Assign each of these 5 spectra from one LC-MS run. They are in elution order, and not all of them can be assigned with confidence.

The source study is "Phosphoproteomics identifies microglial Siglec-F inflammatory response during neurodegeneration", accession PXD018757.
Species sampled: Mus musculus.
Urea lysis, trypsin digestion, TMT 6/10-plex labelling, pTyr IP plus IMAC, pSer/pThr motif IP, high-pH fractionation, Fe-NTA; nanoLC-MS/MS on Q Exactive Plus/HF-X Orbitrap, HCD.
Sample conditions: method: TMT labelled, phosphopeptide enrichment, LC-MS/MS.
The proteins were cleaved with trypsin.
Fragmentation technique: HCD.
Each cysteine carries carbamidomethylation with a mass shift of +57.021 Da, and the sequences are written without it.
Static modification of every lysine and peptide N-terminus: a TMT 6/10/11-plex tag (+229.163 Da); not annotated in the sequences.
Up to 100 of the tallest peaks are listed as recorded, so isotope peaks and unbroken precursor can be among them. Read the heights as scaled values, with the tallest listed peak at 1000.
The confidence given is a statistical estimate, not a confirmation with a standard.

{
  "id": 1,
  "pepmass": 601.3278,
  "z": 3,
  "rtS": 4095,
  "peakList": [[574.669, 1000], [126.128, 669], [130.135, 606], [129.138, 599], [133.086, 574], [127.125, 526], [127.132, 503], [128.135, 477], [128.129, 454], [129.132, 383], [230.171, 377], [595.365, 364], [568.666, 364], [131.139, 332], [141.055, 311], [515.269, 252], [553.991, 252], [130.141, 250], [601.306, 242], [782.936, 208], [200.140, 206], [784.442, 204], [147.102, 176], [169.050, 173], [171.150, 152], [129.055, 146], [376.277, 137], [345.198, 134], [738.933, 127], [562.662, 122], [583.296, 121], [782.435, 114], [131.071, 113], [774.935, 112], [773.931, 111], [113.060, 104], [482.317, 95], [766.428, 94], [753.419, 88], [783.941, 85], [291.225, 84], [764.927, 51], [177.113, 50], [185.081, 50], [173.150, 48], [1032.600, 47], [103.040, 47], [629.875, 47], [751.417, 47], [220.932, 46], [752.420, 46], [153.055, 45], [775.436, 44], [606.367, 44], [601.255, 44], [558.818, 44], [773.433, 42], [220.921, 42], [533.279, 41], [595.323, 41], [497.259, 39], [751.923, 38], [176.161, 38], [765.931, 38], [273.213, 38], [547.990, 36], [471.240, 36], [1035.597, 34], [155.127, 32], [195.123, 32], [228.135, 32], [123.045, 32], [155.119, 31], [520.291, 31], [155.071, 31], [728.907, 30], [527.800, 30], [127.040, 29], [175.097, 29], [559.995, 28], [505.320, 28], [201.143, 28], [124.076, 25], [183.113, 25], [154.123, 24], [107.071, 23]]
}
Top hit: DTS[+79.9663]PEKTEK
Assignment confidence: 0.98
Alternative assignments: none
Mods: phosphorylation on S3
Intensity explained: 51%
Protein: Microtubule-associated protein 2 (Map2, P20357)
Protein positions: 1011-1019
Precursor neutral mass: 1800.962 Da
What each peak is:
* 126.128 = reporter ion
* 130.135 = reporter ion
* 129.138 = reporter ion
* 127.125 = reporter ion
* 127.132 = reporter ion
* 128.135 = reporter ion
* 128.129 = reporter ion
* 129.132 = reporter ion
* 230.171 = cleaved tag
* 595.365 = y6^2
* 568.666 = precursor-98^3
* 131.139 = reporter ion
* 515.269 = b3-98
* 130.141 = reporter ion
* 376.277 = y1
* 345.198 = b1
* 482.317 = y4^2
* 629.875 = y7-98^2
* 606.367 = y3
* 595.323 = precursor-18^3
* 505.320 = y2

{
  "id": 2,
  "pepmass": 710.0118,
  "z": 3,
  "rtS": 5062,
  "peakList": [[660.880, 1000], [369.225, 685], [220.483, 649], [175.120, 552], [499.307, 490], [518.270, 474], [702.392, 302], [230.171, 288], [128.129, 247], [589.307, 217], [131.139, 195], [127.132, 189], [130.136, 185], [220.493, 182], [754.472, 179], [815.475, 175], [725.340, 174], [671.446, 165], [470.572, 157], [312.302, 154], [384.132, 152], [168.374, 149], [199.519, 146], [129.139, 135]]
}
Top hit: TS[+79.9663]VQTEDDQLIAGQSAR
Assignment confidence: 0.70
Alternative assignments: T[+79.9663]SVQTEDDQLIAGQSAR (0.20)
Precursor neutral mass: 2127.014 Da
What each peak is for the leading candidate:
* 175.120 = y1
* 499.307 = b3-98
* 518.270 = y5
* 702.392 = y7
* 230.171 = cleaved tag
* 128.129 = reporter ion
* 589.307 = y6
* 131.139 = reporter ion
* 127.132 = reporter ion
* 130.136 = reporter ion
* 815.475 = y8
* 725.340 = b4
* 129.139 = reporter ion

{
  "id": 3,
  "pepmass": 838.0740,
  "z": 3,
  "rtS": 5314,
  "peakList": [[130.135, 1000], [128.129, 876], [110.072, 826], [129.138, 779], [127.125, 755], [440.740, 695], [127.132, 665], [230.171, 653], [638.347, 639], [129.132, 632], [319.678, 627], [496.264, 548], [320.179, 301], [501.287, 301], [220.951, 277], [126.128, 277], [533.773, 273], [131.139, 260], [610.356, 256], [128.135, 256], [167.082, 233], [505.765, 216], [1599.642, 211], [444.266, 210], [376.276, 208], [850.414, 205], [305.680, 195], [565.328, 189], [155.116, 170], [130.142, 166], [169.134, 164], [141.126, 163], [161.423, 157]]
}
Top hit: DVGHLEEGASGGLLSPST[+79.9663]PHSR
Assignment confidence: 0.65
Alternative assignments: DVGHLEEGASGGLLSPS[+79.9663]TPHSR (0.15); DVGHLEEGASGGLLS[+79.9663]PSTPHSR (0.10)
Protein: 182 kDa tankyrase-1-binding protein (Tnks1bp1, P58871)
Protein positions: 1008-1029
Precursor neutral mass: 2511.200 Da
What each peak is for the leading candidate:
* 130.135 = reporter ion
* 128.129 = reporter ion
* 110.072 = H immonium
* 129.138 = reporter ion
* 127.125 = reporter ion
* 440.740 = b6^2
* 127.132 = reporter ion
* 230.171 = cleaved tag
* 638.347 = b4
* 129.132 = reporter ion
* 319.678 = b4^2
* 496.264 = y4
* 320.179 = b4^2+i
* 501.287 = b3
* 126.128 = reporter ion
* 533.773 = b8^2
* 131.139 = reporter ion
* 610.356 = a4
* 128.135 = reporter ion
* 444.266 = b2
* 850.414 = y8-98
* 130.142 = reporter ion

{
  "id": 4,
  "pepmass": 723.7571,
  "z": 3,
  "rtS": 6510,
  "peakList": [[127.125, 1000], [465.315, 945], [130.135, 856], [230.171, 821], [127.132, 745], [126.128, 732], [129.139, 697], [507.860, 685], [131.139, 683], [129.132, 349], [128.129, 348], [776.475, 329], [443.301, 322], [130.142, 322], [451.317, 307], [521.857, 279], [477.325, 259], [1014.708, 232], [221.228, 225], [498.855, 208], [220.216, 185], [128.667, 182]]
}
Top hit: IKQTLPSS[+79.9663]PTTTK
Assignment confidence: 0.70
Alternative assignments: IKQTLPS[+79.9663]SPTTTK (0.15)
Protein: RNA-binding protein Nova-1 (Nova1, Q9JKN6)
Protein positions: 147-159
Precursor neutral mass: 2168.249 Da
What each peak is for the leading candidate:
* 127.125 = reporter ion
* 465.315 = b4^2
* 130.135 = reporter ion
* 230.171 = cleaved tag
* 127.132 = reporter ion
* 126.128 = reporter ion
* 129.139 = reporter ion
* 131.139 = reporter ion
* 129.132 = reporter ion
* 128.129 = reporter ion
* 776.475 = y5
* 130.142 = reporter ion
* 521.857 = b5^2
* 477.325 = y2

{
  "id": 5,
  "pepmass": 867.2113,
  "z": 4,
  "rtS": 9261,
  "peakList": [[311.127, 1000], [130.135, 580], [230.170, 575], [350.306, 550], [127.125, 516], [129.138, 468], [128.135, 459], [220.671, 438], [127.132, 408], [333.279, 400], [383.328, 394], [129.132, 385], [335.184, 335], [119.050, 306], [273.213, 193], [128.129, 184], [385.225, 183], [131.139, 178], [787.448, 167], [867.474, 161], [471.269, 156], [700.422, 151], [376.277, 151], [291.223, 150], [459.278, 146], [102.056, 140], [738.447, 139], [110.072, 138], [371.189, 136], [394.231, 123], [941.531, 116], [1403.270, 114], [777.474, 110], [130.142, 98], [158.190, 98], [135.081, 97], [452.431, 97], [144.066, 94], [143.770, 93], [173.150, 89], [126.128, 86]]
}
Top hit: QTLQSAT[+79.9663]VEAIEADEAIKGFSPQHK
Assignment confidence: 0.70
Alternative assignments: QTLQSATVEAIEADEAIKGFS[+79.9663]PQHK (0.15); QTLQS[+79.9663]ATVEAIEADEAIKGFSPQHK (0.05)
Protein: Protein phosphatase 3 catalytic subunit alpha (Ppp3ca, P63328)
Protein positions: 442-466
Precursor neutral mass: 3464.816 Da
What each peak is for the leading candidate:
* 130.135 = reporter ion
* 230.170 = cleaved tag
* 127.125 = reporter ion
* 129.138 = reporter ion
* 128.135 = reporter ion
* 127.132 = reporter ion
* 129.132 = reporter ion
* 128.129 = reporter ion
* 131.139 = reporter ion
* 787.448 = b5
* 700.422 = b4
* 376.277 = y1
* 459.278 = b2
* 102.056 = E immonium
* 738.447 = y4
* 110.072 = H immonium
* 941.531 = b7-98
* 130.142 = reporter ion
* 126.128 = reporter ion